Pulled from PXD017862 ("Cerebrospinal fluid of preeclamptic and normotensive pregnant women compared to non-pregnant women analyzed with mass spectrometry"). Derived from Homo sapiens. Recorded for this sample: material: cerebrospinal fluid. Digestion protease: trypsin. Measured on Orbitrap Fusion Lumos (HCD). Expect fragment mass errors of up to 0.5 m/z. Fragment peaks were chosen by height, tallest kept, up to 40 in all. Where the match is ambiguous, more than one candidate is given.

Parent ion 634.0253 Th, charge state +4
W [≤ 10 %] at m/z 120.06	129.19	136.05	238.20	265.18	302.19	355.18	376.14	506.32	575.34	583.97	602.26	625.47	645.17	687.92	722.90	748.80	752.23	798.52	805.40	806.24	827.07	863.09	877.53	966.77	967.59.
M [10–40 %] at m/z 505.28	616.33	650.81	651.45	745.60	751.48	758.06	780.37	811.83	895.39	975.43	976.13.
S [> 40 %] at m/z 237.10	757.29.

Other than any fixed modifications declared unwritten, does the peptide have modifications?
Negative.

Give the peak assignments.
120.06 [immonium F], 136.05 [immonium Y], 237.10 [a2], 265.18 [b2], 376.14 [y3], 505.28 [y4], 506.32 [y4 M+1], 575.34 [y14(3+)], 616.33 [y5-NH3], 650.81 [y16(3+)], 722.90 [y18(3+)], 748.80 [y12(2+)], 757.29 [y19(3+)], 780.37 [y6], 798.52 [y13(2+)], 895.39 [y7], 975.43 [y16(2+)]

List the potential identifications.
TYCSEPEKVDKDNEDFQESNR
Confidence: confident, 99%